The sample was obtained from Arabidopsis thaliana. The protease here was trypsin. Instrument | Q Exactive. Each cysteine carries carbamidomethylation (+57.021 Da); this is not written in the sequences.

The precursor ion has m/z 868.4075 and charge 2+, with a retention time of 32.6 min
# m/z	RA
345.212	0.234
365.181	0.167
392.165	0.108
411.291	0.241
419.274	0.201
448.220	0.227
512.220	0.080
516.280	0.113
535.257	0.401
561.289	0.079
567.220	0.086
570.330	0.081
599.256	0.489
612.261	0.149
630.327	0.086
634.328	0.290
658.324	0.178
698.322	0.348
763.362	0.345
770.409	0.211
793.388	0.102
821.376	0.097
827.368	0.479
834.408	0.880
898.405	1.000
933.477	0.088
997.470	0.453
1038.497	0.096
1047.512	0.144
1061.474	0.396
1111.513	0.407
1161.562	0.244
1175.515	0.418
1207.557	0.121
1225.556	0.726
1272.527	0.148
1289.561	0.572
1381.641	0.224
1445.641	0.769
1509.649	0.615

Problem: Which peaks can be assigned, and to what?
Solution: y3 = 365.18; int LGYN = 448.22; y4 = 512.22; y5-CH4SO = 535.26; y5 = 599.26; y6-CH4SO = 634.33; b6-NH3 = 658.32; y6 = 698.32; b7-NH3 = 821.38; y7 = 827.37; y8-CH4SO = 834.41; y8 = 898.41; y9-CH4SO = 997.47; b9 = 1038.50; y9 = 1061.47; y10-CH4SO = 1111.51; y10 = 1175.52; b11-NH3 = 1207.56; y11-CH4SO = 1225.56; y11-NH3 = 1272.53; y11 = 1289.56; y13-CH4SO = 1445.64; y13 = 1509.65

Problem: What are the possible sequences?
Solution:
  LLGYNNYAEVSM[+15.9949]AM[+15.9949]K, probability 0.99

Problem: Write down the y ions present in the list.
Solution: y3, y4, y5, y6, y7, y8, y9, y10, y11 and y13.